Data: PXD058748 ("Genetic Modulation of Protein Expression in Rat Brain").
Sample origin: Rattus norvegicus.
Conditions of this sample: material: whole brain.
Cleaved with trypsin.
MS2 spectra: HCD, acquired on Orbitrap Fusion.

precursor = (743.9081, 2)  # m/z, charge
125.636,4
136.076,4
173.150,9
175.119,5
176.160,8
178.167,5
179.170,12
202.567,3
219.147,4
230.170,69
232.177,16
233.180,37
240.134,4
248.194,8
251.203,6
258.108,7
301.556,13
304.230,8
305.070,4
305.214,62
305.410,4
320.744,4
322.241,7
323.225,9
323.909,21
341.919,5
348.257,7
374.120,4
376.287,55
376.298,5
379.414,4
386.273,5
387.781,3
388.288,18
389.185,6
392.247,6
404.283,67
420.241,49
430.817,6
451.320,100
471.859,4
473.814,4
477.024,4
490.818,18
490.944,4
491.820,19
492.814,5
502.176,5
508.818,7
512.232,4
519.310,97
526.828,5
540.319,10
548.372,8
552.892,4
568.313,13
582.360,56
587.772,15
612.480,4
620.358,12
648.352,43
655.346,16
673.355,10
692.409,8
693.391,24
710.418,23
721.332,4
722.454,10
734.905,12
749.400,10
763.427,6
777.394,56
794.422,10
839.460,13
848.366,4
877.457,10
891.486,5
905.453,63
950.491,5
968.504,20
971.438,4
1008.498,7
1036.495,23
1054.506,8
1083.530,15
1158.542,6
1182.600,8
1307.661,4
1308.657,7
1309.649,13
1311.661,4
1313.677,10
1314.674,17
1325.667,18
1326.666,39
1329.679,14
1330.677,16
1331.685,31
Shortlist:
1) [+304.2071]-VDEEQMK[+304.2071] | 99%
Monoisotopic mass: 1485.7994 Da
Error: +1.5 ppm
Measured neutral mass: 1485.802 Da
Annotation: {"internal EQ": 258.108, "intact tag": 305.214, "internal DEE": 374.120, "a1": 376.287, "b1": 404.283, "y1": 451.320, "internal DEEQ": 502.176, "b2": 519.310, "y2": 582.360, "a3": 620.358, "b3": 648.352, "y3-H2O": 692.409, "y3-NH3": 693.391, "y3": 710.418, "precursor-H2O++": 734.905, "a4": 749.400, "b4": 777.394, "y4": 839.460, "a5": 877.457, "b5": 905.453, "y5-H2O": 950.491, "y5": 968.504, "a6": 1008.498, "b6": 1036.495, "y6": 1083.530}